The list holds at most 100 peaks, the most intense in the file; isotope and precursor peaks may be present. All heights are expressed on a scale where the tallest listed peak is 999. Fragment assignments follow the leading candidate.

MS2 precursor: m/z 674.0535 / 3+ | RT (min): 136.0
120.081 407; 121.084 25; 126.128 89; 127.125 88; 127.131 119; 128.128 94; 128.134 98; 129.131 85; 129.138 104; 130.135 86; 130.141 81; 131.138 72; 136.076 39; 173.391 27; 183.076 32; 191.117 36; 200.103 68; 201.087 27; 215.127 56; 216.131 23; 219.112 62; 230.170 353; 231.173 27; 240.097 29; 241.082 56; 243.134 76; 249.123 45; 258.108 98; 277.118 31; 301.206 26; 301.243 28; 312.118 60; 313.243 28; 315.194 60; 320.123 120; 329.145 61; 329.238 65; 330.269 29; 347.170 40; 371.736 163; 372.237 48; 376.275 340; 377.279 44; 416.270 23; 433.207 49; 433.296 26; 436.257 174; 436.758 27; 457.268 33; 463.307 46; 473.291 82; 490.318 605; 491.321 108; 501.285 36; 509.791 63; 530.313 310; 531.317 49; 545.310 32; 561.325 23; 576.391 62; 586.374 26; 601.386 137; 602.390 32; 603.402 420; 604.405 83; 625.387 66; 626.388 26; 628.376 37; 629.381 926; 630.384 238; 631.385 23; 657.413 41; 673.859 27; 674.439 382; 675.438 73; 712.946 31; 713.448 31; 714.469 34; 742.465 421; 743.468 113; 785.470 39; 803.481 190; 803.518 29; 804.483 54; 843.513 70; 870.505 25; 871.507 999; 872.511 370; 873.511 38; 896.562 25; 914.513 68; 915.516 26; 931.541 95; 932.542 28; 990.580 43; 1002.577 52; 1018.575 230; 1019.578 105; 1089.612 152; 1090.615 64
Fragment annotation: F immonium at 120.08, F immonium iso1 at 121.08, tag reporter at 126.13, tag reporter at 127.13, tag reporter at 127.13, tag reporter at 128.13, tag reporter at 128.13, tag reporter at 129.13, tag reporter at 129.14, tag reporter at 130.14, tag reporter at 130.14, tag reporter at 131.14, int EA-H2O at 183.08, int FA-CO at 191.12, int AQ at 200.10, int EA at 201.09, int FA at 219.11, cleaved tag at 230.17, cleaved tag iso1 at 231.17, int QE-H2O at 240.10, int IE at 243.13, int EF-CO at 249.12, int QE at 258.11, int EF at 277.12, a1+ at 301.24, int AQE at 329.15, b1+ at 329.24, int FAQ at 347.17, y1+ at 376.28, y1+ iso1 at 377.28, b2+ at 416.27, y6-H2O++ at 457.27, y2-NH3+ at 473.29, y2+ at 490.32, y2+ iso1 at 491.32, b3+ at 530.31, b3+ iso1 at 531.32, y3-NH3+ at 586.37, a4+ at 601.39, a4+ iso1 at 602.39, y3+ at 603.40, y3+ iso1 at 604.41, b4+ at 629.38, b4+ iso1 at 630.38, b4+ iso2 at 631.39, y4-NH3+ at 657.41, a5+ at 714.47, b5+ at 742.47, b5+ iso1 at 743.47, y5-H2O+ at 785.47, y5+ at 803.48, y5+ iso1 at 804.48, a6+ at 843.51, b6+ at 871.51, b6+ iso1 at 872.51, b6+ iso2 at 873.51, y6-NH3+ at 914.51, y6-NH3+ iso1 at 915.52, y6+ at 931.54, y6+ iso1 at 932.54, a7+ at 990.58, y7+ at 1002.58, b7+ at 1018.58, b7+ iso1 at 1019.58, b8+ at 1089.61, b8+ iso1 at 1090.62
Best candidate: (tmt)-VSNVIEFAQEALNK(tmt) (prob. 99%)
PTMs: a TMT 6/10/11-plex tag on the N-terminus and a TMT 6/10/11-plex tag on K14
Chemical formula: C85[13C]8H152N20[15N]2O27
Intensity explained: 82%
Backbone bonds with an ion: 12 of 13
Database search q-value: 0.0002
Measured neutral mass: 2019.139 Da

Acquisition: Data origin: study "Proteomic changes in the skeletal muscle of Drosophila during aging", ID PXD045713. The sample derives from Drosophila melanogaster. Experimental condition: run type: fraction series; strain: w1118; material: thorax (skeletal muscle), male; mixed conditions: age 1 week and 8 weeks; fraction: 9. Proteolysis was carried out with trypsin. Note that the data were acquired on Orbitrap Fusion with HCD fragmentation.